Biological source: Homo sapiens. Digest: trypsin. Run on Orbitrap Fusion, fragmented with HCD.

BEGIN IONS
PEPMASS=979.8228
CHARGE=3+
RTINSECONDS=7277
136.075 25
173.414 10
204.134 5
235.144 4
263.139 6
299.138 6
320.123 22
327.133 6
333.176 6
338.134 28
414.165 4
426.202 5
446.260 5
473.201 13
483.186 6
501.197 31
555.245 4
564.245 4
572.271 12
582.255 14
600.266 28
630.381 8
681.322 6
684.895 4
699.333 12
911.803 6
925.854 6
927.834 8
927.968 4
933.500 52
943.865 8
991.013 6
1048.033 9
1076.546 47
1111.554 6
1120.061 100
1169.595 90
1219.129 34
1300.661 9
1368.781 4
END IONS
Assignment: SSYYVVSGNDPAAEEPSRAVLDALLEGK
Estimated confidence: fairly high
Mods: none | Elemental formula: C128H201N33O46 | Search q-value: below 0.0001 | Organism: Homo sapiens | Residues the ladder does not order: S1-Y3, P11-E15, P16-D22, A23-L24, G27-K28
Fragment annotation:
y2: 204.134
y3: 333.176
y4: 446.260
y6: 630.381
y13: 1368.781
y13++: 684.895
y18++: 933.500
y19++: 991.013
y20++: 1048.033
y21++: 1076.546
y22++: 1120.061
y23++: 1169.595
y24++: 1219.129
y25++: 1300.661
b3: 338.134
b4: 501.197
b5: 600.266
b6: 699.333
y22-NH3++: 1111.554
b3-H2O: 320.123
b4-H2O: 483.186
b5-H2O: 582.255
b6-H2O: 681.322
a4: 473.201
a5: 572.271
YV-CO internal: 235.144
YV internal: 263.139
YY-CO internal: 299.138
YY internal: 327.133
SYY internal: 414.165
YYV internal: 426.202
immonium Y: 136.075